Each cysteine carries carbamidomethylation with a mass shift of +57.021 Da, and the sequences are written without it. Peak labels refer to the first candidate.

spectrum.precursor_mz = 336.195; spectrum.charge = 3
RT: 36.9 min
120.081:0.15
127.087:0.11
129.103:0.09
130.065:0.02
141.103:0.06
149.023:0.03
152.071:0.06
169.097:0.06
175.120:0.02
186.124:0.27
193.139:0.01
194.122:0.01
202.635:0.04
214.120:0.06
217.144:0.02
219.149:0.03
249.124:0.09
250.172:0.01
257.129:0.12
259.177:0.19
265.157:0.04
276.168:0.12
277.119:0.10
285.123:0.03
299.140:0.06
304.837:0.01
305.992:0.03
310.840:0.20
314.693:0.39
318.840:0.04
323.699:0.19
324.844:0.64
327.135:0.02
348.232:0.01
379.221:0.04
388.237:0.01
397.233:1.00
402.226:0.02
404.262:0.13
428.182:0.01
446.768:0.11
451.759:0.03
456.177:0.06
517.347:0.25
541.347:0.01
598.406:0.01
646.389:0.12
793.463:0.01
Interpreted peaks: 175.12 (y_1), 276.17 (y_2), 404.26 (y_3), 202.64 (y_3++), 517.35 (y_4), 259.18 (y_4++), 646.39 (y_5), 323.70 (y_5++), 793.46 (y_6), 397.23 (y_6++), 265.16 (y_6+++), 446.77 (y_7++), 214.12 (b_2), 194.12 (y_3-NH3++), 250.17 (y_4-H2O++), 314.69 (y_5-H2O++), 186.12 (a_2), 249.12 (FE-CO internal), 277.12 (FE internal), 120.08 (imm(F))
Best hit: NVFELKTR
Probability correct: 0.99
Runners-up: n/a
Modified residues: none; Molecular formula: C45H75N13O13; Calculated mass: 1005.5607 Da; Matched intensity: 64%; Species: Homo sapiens; Neutral mass: 1005.563 Da

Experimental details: The sample under study is from Homo sapiens. Proteins were cut into peptides with trypsin. The spectra were recorded with HCD fragmentation.